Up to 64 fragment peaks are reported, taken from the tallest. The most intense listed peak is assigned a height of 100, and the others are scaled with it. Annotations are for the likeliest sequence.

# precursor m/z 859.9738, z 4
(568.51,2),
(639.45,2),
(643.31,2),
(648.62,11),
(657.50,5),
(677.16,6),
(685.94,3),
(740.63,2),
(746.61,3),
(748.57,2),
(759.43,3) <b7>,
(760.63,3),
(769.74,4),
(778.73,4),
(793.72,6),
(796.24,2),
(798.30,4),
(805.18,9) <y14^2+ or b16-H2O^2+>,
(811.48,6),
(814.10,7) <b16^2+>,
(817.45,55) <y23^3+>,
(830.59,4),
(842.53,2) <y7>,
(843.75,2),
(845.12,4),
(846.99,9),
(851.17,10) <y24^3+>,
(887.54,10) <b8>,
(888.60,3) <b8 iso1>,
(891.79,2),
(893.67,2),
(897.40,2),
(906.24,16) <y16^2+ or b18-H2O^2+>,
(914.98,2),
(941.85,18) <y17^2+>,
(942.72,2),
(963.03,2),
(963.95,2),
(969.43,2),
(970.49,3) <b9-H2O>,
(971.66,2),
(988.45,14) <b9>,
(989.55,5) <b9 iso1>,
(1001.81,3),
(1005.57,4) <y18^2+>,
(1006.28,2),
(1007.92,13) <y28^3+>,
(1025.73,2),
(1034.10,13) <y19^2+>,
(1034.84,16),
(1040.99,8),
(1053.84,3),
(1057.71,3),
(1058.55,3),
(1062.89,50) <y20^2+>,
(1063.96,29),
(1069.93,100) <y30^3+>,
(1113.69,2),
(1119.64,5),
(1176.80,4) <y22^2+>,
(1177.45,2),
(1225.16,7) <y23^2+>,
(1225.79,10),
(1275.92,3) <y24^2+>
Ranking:
1) VMSVDKVQTPDLGGQATTLEVIQAIIEDIKPK, confident
Mods: none
Intensity explained: 65%
Backbone bonds with an ion: 12 of 31
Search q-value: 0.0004
Precursor neutral mass: 3435.866 Da

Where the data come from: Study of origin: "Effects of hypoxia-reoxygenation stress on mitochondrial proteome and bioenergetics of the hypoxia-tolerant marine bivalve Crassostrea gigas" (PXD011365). Species sampled: Magallana gigas. The enzyme used for digestion was trypsin. Precursor fragmentation: CID. Fragment tolerance: 0.5 m/z.